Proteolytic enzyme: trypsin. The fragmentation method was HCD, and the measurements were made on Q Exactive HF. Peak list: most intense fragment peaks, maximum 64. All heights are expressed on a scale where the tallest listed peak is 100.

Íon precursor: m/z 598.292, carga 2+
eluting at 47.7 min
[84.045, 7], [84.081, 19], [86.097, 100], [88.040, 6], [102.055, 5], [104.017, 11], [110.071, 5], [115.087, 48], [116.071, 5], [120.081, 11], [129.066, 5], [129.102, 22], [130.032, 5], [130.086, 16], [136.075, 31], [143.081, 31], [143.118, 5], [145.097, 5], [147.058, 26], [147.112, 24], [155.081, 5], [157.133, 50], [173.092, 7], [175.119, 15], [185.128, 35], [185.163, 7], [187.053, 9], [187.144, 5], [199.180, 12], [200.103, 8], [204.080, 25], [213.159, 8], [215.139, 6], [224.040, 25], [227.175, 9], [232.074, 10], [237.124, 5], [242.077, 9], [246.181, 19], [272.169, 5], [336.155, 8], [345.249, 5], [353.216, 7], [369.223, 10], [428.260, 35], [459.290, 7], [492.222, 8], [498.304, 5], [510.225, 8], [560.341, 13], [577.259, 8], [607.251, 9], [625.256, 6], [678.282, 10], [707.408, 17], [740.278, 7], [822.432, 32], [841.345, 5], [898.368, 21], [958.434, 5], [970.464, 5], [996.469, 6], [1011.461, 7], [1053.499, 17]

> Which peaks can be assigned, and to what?
y1 +K 147.112, y4 +NQC 492.222, y5 +D 607.251, y6 +A 678.282, y7 +Y 841.345, y8 +G 898.368, y9 +L 1011.461, b2 +AL 185.128, y1-H2O 129.102, y1-NH3 130.086, a2 157.133, imm Q-NH3 84.045, imm K-NH3 84.081, imm L/I 86.097, imm D 88.040, imm Y 136.075

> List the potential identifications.
ALLGYADNQCK (99%)